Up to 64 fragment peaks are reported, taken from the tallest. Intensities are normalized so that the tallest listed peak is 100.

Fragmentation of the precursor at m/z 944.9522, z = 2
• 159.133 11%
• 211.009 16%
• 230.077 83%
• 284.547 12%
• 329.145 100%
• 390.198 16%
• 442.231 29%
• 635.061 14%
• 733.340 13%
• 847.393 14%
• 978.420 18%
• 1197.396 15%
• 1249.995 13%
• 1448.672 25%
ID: DNVIVQEIMNEDVNEK
Confidence in the match: 90%
Molecular formula: C78H129N21O31S; Calculated mass: 1887.8884 Da; Error: +0.8 ppm; Matched intensity: 72%; Backbone bonds with an ion: 7 of 15; Measured neutral mass: 1887.890 Da; Order taken from the database: D1-N2, V5-I8, E11-V13, N14-K16
Explained peaks:
b3: 329.145
b2: 230.077
b4: 442.231
y8: 978.420
y3: 390.198
y7: 847.393
y6: 733.340

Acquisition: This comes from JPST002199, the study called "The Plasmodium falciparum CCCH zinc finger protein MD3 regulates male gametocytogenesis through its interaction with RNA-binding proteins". Recorded for this sample: organism: Plasmodium falciparum. Enzymatic digestion was performed using trypsin. Which fragmentation method? HCD.